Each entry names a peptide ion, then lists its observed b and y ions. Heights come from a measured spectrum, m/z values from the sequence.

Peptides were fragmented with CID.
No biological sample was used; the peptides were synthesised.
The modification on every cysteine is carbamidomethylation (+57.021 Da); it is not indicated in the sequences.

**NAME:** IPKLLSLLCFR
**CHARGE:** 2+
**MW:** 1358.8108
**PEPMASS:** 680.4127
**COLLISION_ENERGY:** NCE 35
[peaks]
211.144/0.02 b2
322.187/0.05 y2
339.239/0.13 b3
383.265/0.03 b7^2+
452.323/0.28 b4
482.218/0.24 y3
565.407/0.27 b5
575.344/1.00 y9^2+
595.302/0.27 y4
623.871/0.61 y10^2+
652.439/0.22 b6
708.386/0.17 y5
765.523/0.18 b7
795.418/0.59 y6
878.607/0.13 b8
908.502/0.68 y7
1021.586/0.47 y8
1038.638/0.04 b9
1149.681/0.16 y9
1185.706/0.03 b10
1246.734/0.02 y10
END

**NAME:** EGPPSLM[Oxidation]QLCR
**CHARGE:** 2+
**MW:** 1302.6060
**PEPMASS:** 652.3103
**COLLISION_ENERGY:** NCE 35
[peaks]
187.071/0.01 b2
284.124/0.01 b3
335.150/0.35 y2
381.177/0.03 b4
418.710/0.02 y6^2+
448.234/0.20 y3
462.225/0.03 y7^2+
468.209/0.03 b5
510.752/0.08 y8^2+
559.278/1.00 y9^2+
576.292/0.28 y4
581.293/0.37 b6
587.789/0.10 y10^2+
723.328/0.41 y5
728.328/0.09 b7
836.412/0.24 y6
856.387/0.09 b8
923.444/0.15 y7
969.471/0.06 b9
1020.497/0.18 y8
1129.502/0.05 b10
1174.571/0.05 y10
END

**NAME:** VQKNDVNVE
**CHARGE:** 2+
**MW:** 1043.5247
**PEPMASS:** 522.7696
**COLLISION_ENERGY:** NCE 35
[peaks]
228.134/0.24 b2
247.129/0.20 y2
356.229/0.05 b3
361.172/0.14 y3
399.709/0.28 b7^2+
409.206/0.02 y7^2+
449.243/1.00 b8^2+
460.240/0.05 y4
470.272/0.03 b4
473.235/0.10 y8^2+
575.267/0.01 y5
585.299/0.06 b5
684.367/0.30 b6
689.310/0.04 y6
798.410/0.35 b7
817.405/0.63 y7
897.479/0.15 b8
945.464/0.02 y8
END

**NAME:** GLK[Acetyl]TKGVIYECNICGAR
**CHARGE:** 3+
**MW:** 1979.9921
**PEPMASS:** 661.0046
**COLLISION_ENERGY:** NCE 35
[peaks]
246.156/0.03 y2
285.684/0.05 b5^2+
288.650/0.01 y5^2+
303.178/0.27 y3
341.218/0.14 b3
345.671/0.02 y6^2+
363.729/0.02 b7^2+
420.271/0.12 b8^2+
425.687/0.24 y7^2+
442.266/0.06 b4
463.208/1.00 y4
490.208/0.13 y8^2+
501.803/0.19 b9^2+
566.324/0.20 b10^2+
570.361/0.09 b5
571.740/0.69 y9^2+
576.292/0.38 y5
627.382/0.03 b6
628.282/0.32 y10^2+
646.339/0.49 b11^2+
677.816/0.01 y11^2+
690.335/0.44 y6
703.361/0.26 b12^2+
706.326/0.03 y12^2+
726.451/0.30 b7
759.903/0.86 b13^2+
770.374/0.05 y13^2+
820.898/0.23 y14^2+
839.535/0.79 b8
850.366/0.66 y7
868.429/0.07 b15^2+
903.948/0.51 b16^2+
905.951/0.38 y15^2+
962.493/0.07 y16^2+
979.408/0.33 y8
1002.598/0.17 b9
1131.641/0.14 b10
1142.472/0.14 y9
1255.556/0.02 y10
1291.672/0.03 b11
END

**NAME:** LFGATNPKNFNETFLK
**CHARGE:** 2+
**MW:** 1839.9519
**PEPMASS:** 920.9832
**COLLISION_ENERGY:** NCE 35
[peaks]
318.181/0.06 b3
389.218/0.03 b4
407.265/0.07 y3
472.253/0.05 b9^2+
490.266/0.03 b5
508.313/0.15 y4
570.806/0.04 y9^2+
602.809/0.02 b11^2+
604.309/0.12 b6
619.332/0.12 y10^2+
637.356/0.04 y5
667.330/0.05 b12^2+
676.354/0.08 y11^2+
701.362/0.04 b7
717.854/0.07 b13^2+
726.878/0.17 y12^2+
751.398/0.12 y6
762.396/0.12 y13^2+
790.907/0.54 y14^2+
829.457/0.06 b8
847.930/0.05 b15^2+
864.441/0.19 y15^2+
898.467/0.19 y7
943.500/0.05 b9
1012.510/0.30 y8
1090.568/0.07 b10
1140.605/0.08 y9
1204.611/0.05 b11
1237.658/1.00 y10
1333.654/0.12 b12
1351.700/0.21 y11
1434.701/0.07 b13
1452.748/0.12 y12
1580.807/0.04 y14
1581.770/0.13 b14
1694.854/0.06 b15
END

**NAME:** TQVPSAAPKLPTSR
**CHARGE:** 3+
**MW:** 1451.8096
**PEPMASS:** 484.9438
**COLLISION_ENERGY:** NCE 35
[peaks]
230.114/0.20 b2
230.629/0.02 y4^2+
329.182/0.09 b3
460.251/0.01 y4
562.825/0.82 y11^2+
612.359/1.00 y12^2+
676.388/0.01 y13^2+
END

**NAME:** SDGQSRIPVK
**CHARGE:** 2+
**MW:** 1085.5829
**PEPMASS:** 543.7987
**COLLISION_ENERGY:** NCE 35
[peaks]
203.066/0.01 b2
246.181/0.01 y2
343.234/0.15 y3
414.259/0.03 y7^2+
421.212/0.06 b8^2+
442.769/1.00 y8^2+
456.318/0.06 y4
470.746/0.02 b9^2+
500.283/0.04 y9^2+
612.419/0.02 y5
631.279/0.08 b6
699.451/0.08 y6
744.363/0.19 b7
827.510/0.01 y7
884.531/0.02 y8
940.485/0.21 b9
END